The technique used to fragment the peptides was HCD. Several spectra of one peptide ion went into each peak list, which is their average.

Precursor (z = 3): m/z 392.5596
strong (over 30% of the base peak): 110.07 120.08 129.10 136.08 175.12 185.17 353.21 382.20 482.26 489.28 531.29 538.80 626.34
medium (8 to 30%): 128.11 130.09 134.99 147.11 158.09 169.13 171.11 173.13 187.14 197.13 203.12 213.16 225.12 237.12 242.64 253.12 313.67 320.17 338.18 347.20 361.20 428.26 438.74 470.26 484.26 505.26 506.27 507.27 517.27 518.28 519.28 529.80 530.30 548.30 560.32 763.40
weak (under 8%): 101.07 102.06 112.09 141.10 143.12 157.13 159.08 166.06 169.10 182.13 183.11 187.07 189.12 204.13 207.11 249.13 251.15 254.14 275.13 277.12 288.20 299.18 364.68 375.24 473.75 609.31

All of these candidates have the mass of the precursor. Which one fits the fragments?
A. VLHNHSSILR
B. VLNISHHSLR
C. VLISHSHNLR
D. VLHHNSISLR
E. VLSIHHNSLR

Best fit: E

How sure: confident, 99%
Annotation: y_1 175.12, y_2 288.20, y_3 375.24, y_4 489.28, y_5 626.34, y_5^2 313.67, y_6 763.40, y_6^2 382.20, y_7^2 438.74, y_8^2 482.26, y_9^2 538.80, b_2 213.16, y_1-NH3 158.09, y_5-NH3 609.31, y_8-NH3^2 473.75, y_9-H2O^2 529.80, a_2 185.17, int(IH) 251.15, int(HH) 275.13, int(SIH-H2O) 320.17, int(SIH) 338.18, imm. H 110.07, imm. R-NH3 112.09